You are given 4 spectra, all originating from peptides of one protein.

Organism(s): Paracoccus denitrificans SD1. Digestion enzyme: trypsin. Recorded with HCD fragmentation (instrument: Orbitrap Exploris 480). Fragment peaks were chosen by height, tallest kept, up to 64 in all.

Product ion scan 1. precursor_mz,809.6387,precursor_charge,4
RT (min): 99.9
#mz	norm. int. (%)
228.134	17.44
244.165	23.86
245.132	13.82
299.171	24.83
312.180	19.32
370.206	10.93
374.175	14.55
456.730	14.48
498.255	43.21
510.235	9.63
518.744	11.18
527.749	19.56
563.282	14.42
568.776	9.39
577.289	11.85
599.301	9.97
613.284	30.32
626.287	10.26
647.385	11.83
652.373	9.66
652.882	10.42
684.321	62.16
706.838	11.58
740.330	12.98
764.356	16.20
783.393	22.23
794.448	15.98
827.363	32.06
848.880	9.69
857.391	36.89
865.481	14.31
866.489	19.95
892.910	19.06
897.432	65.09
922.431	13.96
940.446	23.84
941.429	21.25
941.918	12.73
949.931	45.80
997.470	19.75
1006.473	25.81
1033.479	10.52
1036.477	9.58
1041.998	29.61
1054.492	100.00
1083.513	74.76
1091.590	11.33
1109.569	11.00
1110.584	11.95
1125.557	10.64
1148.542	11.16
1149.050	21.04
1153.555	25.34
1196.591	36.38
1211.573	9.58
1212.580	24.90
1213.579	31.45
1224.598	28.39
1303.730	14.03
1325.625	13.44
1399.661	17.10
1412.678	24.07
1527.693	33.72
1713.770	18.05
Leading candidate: GTTSAHANSLGGVALNAWDSELWNVADWHR
Estimated probability: 99%
Peak annotations:
| m/z | ion |
|---|---|
| 312.180 | y2 |
| 498.255 | y3 |
| 613.284 | y4 |
| 684.321 | y5 |
| 783.393 | y6 |
| 897.432 | y7 |
| 1083.513 | y8 |
| 1196.591 | y9 |
| 1325.625 | y10 |
| 1412.678 | y11 |
| 706.838 | y11^2+ |
| 1527.693 | y12 |
| 764.356 | y12^2+ |
| 1713.770 | y13 |
| 857.391 | y13^2+ |
| 892.910 | y14^2+ |
| 949.931 | y15^2+ |
| 1006.473 | y16^2+ |
| 1041.998 | y17^2+ |
| 1148.542 | y20^2+ |
| 626.287 | b7 |
| 740.330 | b8 |
| 827.363 | b9 |
| 940.446 | b10 |
| 997.470 | b11 |
| 1054.492 | b12 |
| 527.749 | b12^2+ |
| 1153.555 | b13 |
| 577.289 | b13^2+ |
| 1224.598 | b14 |
| 848.880 | y13-17^2+ |
| 941.429 | y15-17^2+ |
| 1033.479 | y17-17^2+ |
| 922.431 | b10-18 |
| 1036.477 | b12-18 |
| 518.744 | b12-18^2+ |
| 568.776 | b13-17^2+ |
| 1125.557 | a13 |
| 228.134 | int(LN) |
| 299.171 | int(ALN) |
| 370.206 | int(ALNA) |
| 1149.050 | y20^2+ isotope |

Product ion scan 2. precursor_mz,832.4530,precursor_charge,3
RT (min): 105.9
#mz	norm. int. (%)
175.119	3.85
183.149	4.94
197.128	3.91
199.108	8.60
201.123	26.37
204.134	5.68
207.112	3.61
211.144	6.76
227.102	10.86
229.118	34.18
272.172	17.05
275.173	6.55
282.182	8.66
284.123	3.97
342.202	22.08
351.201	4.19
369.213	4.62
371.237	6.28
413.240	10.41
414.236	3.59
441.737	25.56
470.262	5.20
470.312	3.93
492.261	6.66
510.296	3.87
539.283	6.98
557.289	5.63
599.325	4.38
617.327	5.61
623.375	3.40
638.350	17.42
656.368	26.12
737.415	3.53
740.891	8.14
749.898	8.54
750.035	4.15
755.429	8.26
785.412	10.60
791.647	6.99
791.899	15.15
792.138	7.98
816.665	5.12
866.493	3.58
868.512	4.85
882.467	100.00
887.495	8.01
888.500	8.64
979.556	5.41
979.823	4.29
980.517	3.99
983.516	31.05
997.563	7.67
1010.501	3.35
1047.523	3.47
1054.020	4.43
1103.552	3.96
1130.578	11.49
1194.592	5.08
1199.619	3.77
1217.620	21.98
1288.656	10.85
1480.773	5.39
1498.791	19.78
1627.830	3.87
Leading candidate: DIIAGSVVLEPLASFTPEGEVVPR
Estimated probability: 99%
Peak annotations:
| m/z | ion |
|---|---|
| 175.119 | y1 |
| 272.172 | y2 |
| 371.237 | y3 |
| 470.312 | y4 |
| 785.412 | y7 |
| 882.467 | y8 |
| 441.737 | y8^2+ |
| 983.516 | y9 |
| 492.261 | y9^2+ |
| 1130.578 | y10 |
| 1217.620 | y11 |
| 1288.656 | y12 |
| 1498.791 | y14 |
| 749.898 | y14^2+ |
| 1627.830 | y15 |
| 229.118 | b2 |
| 342.202 | b3 |
| 413.240 | b4 |
| 470.262 | b5 |
| 557.289 | b6 |
| 755.429 | b8 |
| 868.512 | b9 |
| 997.563 | b10 |
| 1480.773 | y14-18 |
| 740.891 | y14-18^2+ |
| 539.283 | b6-18 |
| 638.350 | b7-18 |
| 737.415 | b8-18 |
| 201.123 | a2 |
| 183.149 | int(PL-28) |
| 197.128 | int(VP) |
| 199.108 | int(TP) |
| 211.144 | int(PL) |
| 227.102 | int(EP) |
| 282.182 | int(PLA) |
| 284.123 | int(PEG) |
| 369.213 | int(PLAS) |
| 617.327 | int(PLASFT) |

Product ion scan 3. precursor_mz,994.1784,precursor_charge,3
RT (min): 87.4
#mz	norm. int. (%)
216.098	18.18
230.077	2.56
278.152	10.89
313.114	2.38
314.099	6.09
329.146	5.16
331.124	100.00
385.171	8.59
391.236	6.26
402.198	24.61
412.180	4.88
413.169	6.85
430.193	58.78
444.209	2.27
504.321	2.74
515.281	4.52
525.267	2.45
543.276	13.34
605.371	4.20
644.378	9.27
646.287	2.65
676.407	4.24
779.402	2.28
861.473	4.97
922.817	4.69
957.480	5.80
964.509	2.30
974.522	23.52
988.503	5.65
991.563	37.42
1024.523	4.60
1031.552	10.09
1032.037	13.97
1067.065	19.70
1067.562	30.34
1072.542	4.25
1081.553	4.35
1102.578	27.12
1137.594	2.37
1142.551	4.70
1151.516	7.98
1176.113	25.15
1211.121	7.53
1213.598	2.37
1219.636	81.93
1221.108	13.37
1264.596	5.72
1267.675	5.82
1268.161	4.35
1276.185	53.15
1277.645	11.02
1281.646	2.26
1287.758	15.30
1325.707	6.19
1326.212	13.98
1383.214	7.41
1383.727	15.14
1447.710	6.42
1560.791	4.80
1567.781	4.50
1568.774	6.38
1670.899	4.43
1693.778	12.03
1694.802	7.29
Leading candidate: TNDVISFAANPEYRDPAKPAFATLLMK
Estimated probability: 99%
Peak annotations:
| m/z | ion |
|---|---|
| 278.152 | y2 |
| 391.236 | y3 |
| 504.321 | y4 |
| 605.371 | y5 |
| 676.407 | y6 |
| 991.563 | y9 |
| 1287.758 | y12 |
| 644.378 | y12^2+ |
| 861.473 | y15^2+ |
| 974.522 | y17^2+ |
| 1031.552 | y18^2+ |
| 1067.065 | y19^2+ |
| 1102.578 | y20^2+ |
| 1176.113 | y21^2+ |
| 1219.636 | y22^2+ |
| 1325.707 | y24^2+ |
| 1383.214 | y25^2+ |
| 216.098 | b2 |
| 331.124 | b3 |
| 430.193 | b4 |
| 543.276 | b5 |
| 1693.778 | b15 |
| 1211.121 | y22-17^2+ |
| 313.114 | b3-18 |
| 314.099 | b3-17 |
| 412.180 | b4-18 |
| 413.169 | b4-17 |
| 525.267 | b5-18 |
| 402.198 | a4 |
| 515.281 | a5 |
| 988.503 | parent-17^3+ |
| 230.077 | int(ND) |
| 329.146 | int(NDV) |
| 1067.562 | y19^2+ isotope |
| 1326.212 | y24^2+ isotope |
| 1383.727 | y25^2+ isotope |

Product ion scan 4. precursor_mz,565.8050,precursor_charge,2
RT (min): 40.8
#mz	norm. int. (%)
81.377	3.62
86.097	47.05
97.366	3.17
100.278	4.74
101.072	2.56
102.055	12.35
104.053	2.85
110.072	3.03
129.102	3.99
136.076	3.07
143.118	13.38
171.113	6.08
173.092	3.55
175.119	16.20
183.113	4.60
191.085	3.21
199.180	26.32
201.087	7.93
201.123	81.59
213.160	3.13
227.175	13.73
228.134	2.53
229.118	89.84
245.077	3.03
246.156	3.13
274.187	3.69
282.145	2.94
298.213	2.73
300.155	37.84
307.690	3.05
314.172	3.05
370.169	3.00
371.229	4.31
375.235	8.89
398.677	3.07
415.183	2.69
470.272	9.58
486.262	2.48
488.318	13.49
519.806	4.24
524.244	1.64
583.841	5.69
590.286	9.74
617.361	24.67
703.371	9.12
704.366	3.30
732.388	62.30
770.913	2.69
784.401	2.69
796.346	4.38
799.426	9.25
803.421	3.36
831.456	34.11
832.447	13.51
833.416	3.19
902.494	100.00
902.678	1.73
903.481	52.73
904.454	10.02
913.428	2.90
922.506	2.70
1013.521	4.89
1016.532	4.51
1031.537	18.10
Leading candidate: VEAVDELTVR
Estimated probability: 99%
Peak annotations:
| m/z | ion |
|---|---|
| 175.119 | y1 |
| 274.187 | y2 |
| 375.235 | y3 |
| 488.318 | y4 |
| 617.361 | y5 |
| 732.388 | y6 |
| 831.456 | y7 |
| 902.494 | y8 |
| 1031.537 | y9 |
| 229.118 | b2 |
| 300.155 | b3 |
| 1013.521 | y9-18 |
| 282.145 | b3-18 |
| 201.123 | a2 |
| 143.118 | int(AV-28) |
| 171.113 | int(AV) |
| 173.092 | int(EA-28) |
| 201.087 | int(EA) |
| 245.077 | int(DE) |
| 415.183 | int(EAVD) |
| 86.097 | immonium L/I |
| 102.055 | immonium E |

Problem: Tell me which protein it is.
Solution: Extracellular solute-binding protein, family 5 (Pden_0608, A1AZM6).

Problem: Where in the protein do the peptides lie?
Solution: DIIAGSVVLEPLASFTPEGEVVPR (51-74), VEAVDELTVR (141-150), TNDVISFAANPEYRDPAKPAFATLLMK (208-234), GTTSAHANSLGGVALNAWDSELWNVADWHR (535-564).

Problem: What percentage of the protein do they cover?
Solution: They account for 91 of the protein's 566 residues (16%).